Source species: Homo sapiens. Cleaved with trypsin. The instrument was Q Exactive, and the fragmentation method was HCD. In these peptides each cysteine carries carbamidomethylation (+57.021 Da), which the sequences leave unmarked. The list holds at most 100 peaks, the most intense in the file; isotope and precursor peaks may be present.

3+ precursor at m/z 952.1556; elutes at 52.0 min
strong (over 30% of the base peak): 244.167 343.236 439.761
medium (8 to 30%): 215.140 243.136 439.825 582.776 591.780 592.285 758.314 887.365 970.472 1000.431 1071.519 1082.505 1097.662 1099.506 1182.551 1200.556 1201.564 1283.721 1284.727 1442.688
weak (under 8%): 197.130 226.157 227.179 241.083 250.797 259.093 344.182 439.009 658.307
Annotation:
- y2, 244.167
- y3, 343.236
- b9, 1099.506
- b10-H2O, 1182.551
- int TL, 215.140
- b10, 1200.556
- b6, 758.314
- b10-H2O 2+, 591.780
- a9, 1071.519
- b10-H2O 2+ 13C, 592.285
- b8, 1000.431
- b7, 887.365
- y11, 1097.662
- y13, 1283.721
- b10 13C, 1201.564
- b9-NH3, 1082.505
- int EL, 243.136
- b12, 1442.688
- y13 13C, 1284.727
- int TLE, 344.182
- int VP, 197.130
- y2-H2O, 226.157
- int EE-H2O, 241.083
- int EE, 259.093
Ranking:
1) EP[Oxidation]RPM[Oxidation]DELVTLEEADGGSDILLVVPK: 20%
2) EPRP[Oxidation]M[Oxidation]DELVTLEEADGGSDILLVVPK: 20%
Measured neutral mass: 2853.445 Da